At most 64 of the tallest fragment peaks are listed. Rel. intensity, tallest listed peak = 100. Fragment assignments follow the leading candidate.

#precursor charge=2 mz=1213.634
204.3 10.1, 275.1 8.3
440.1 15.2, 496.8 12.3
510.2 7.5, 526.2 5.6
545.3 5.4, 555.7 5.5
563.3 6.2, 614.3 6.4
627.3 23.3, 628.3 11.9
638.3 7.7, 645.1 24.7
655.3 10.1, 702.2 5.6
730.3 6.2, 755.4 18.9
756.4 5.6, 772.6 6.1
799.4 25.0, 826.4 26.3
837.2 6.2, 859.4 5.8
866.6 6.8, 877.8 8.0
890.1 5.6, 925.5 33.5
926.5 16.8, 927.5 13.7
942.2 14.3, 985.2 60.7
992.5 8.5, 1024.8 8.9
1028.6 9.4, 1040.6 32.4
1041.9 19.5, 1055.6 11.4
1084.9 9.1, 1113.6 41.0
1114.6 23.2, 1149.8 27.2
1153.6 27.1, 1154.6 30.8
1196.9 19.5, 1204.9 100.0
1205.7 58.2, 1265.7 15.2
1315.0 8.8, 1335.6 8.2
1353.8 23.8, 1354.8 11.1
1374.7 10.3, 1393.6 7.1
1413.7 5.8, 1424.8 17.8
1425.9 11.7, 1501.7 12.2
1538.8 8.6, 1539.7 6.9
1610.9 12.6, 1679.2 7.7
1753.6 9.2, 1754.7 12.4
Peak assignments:
y2 275.1
b5-H2O 440.1
y5 526.2
b6 545.3
y6 627.3
y6 M+1 628.3
b7-H2O 655.3
b8 730.3
y7 755.4
y7 M+1 756.4
b9-H2O 799.4
y8 826.4
y18(2+) 877.8
y9 925.5
y9 M+1 926.5
y20(2+) 985.2
y10 1040.6
y21(2+) 1041.9
y22(2+) 1084.9
y23(2+) 1113.6
y11 1153.6
precursor-H2O(2+) 1204.9
y13 1353.8
y13 M+1 1354.8
y14 1424.8
y14 M+1 1425.9
b16 1501.7
y15 1538.8
y15 M+1 1539.7
Possible peptides:
1. SLGSLSQGSANATVLDVAQTGGHKK	0.99
Elemental formula: C101H172N32O37
Calculated monoisotopic mass: 2425.2561 Da
Explained intensity: 58%
Protein match: Rap guanine nucleotide exchange factor 2 (Rapgef2, Q8CHG7)
Residues: 930-954
Protein's organism: Mus musculus
Observed mass: 2425.253 Da
Order not shown by the fragments: S1-L2, S9-A10, T13-V14, G21-H23

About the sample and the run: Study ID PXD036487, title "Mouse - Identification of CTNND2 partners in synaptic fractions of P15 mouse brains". The sample material stems from Mus musculus. Conditions of this sample: strain: Swiss; material: brain synaptic membrane fraction; time: postnatal day 15. Protease: trypsin. Recorded with HCD fragmentation (instrument: Orbitrap Fusion). The fragment scans are low resolution (about ±0.5 m/z).